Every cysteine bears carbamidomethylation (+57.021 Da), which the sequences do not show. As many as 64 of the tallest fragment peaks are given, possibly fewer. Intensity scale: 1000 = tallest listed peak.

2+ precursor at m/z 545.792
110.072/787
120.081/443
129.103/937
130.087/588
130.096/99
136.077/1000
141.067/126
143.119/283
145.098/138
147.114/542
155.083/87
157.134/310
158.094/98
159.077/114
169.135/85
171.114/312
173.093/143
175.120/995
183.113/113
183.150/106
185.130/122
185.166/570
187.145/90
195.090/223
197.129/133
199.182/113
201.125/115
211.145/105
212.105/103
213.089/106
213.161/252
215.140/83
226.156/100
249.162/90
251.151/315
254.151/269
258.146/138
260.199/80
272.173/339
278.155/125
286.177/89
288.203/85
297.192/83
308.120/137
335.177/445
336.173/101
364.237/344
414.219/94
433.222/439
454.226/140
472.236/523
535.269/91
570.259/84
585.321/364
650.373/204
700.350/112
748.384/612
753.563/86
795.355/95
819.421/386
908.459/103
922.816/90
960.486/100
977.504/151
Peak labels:
110.072  immonium H
129.103  y(1)-H2O
130.087  y(1)-NH3
136.077  immonium Y
141.067  internal-GT-H2O
143.119  a(2)
145.098  internal-TA-CO
147.114  y(1)
155.083  internal-TA-H2O
159.077  internal-GT
171.114  b(2)
173.093  internal-TA
195.090  internal-HG
251.151  internal-IH
254.151  b(3)-H2O
278.155  y(2)
335.177  y(3)
414.219  internal-YIH
454.226  y(4)-H2O
472.236  y(4)
585.321  y(5)
748.384  y(6)
819.421  y(7)
Interpretation: LGTAYIHGMK (secure, 99%)
Calculated mass: 1089.5641 Da
Source protein: Dolichol-phosphate mannosyltransferase subunit 1 (DPM1, O60762)
Measured neutral mass: 1089.569 Da
Stretches of unproven order: L1-G2

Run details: The specimen is from Homo sapiens. Fragmentation used: HCD.